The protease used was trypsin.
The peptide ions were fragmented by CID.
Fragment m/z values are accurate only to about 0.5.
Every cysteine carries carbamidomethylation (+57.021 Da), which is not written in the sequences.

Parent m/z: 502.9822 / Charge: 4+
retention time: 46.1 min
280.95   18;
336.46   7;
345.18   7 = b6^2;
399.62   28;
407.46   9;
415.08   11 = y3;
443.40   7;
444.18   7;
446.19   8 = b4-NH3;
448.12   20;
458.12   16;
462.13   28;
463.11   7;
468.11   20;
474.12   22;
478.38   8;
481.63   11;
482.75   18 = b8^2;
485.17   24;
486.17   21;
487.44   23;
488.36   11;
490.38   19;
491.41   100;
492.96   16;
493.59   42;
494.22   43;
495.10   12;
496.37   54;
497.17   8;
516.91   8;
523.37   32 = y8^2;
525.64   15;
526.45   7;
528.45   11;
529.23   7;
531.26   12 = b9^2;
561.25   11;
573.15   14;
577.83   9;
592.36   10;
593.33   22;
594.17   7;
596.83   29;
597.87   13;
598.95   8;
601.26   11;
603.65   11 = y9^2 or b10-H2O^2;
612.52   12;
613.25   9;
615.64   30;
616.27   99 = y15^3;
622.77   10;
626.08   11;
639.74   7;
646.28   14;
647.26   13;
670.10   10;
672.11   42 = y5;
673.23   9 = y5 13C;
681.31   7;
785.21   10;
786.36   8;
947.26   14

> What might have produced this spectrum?
YGNKPEDCPYLWAHMK
Estimated confidence: 99%

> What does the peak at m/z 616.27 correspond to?
The ion y15^3 accounts for m/z 616.27: the last 15 residues (GNKPEDCPYLWAHMK), charge 3+.